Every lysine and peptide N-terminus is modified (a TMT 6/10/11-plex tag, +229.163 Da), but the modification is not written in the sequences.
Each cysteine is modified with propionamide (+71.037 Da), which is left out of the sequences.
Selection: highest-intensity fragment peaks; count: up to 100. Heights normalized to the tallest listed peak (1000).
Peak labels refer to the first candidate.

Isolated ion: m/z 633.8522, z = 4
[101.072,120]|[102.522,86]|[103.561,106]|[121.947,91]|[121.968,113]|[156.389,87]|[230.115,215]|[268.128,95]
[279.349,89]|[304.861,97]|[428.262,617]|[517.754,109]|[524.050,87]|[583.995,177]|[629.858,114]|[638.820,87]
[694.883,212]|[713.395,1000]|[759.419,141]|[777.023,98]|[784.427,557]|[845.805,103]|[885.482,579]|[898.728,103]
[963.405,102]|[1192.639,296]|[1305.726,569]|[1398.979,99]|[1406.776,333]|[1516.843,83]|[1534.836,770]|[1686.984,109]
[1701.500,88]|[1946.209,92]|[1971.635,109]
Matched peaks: 428.262 y4 | 713.395 y7 | 784.427 y8 | 885.482 y9 | 1192.639 b7 | 1305.726 b8 | 1406.776 b9 | 1534.836 b10 | 694.883 b9-H2O^2+ | 230.115 internal-TQ | 101.072 imm(Q)
Best match: KACGDSTLTQITAGLDPVGR
Assignment confidence: strong
PTMs: only the fixed ones
Molecular formula: C102[13C]8H188N28[15N]2O35S
Theoretical neutral mass: 2531.3783 Da
Precursor mass error: +0.5 ppm
Backbone bonds with an ion: 8 of 19
Protein match: Guanine nucleotide-binding protein G(I)/G(S)/G(T) subunit beta-2 (Gnb2, P62880)
Protein positions: 23-42
Organism: Mus musculus
Precursor neutral mass: 2531.380 Da
Order not shown by the fragments: K1-T7, G14-D16, P17-R20

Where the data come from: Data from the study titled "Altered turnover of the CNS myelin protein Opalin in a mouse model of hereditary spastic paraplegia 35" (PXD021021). This sample is of Mus musculus origin. Experimental condition: material: brain myelin; mixed conditions: wild type and FA2H knockout at 6, 13 and 17 months. Digestion enzyme: trypsin. The instrument in this experiment was LTQ Orbitrap Velos. Processing: isotope clusters collapsed and converted to charge 1; other peaks left as measured.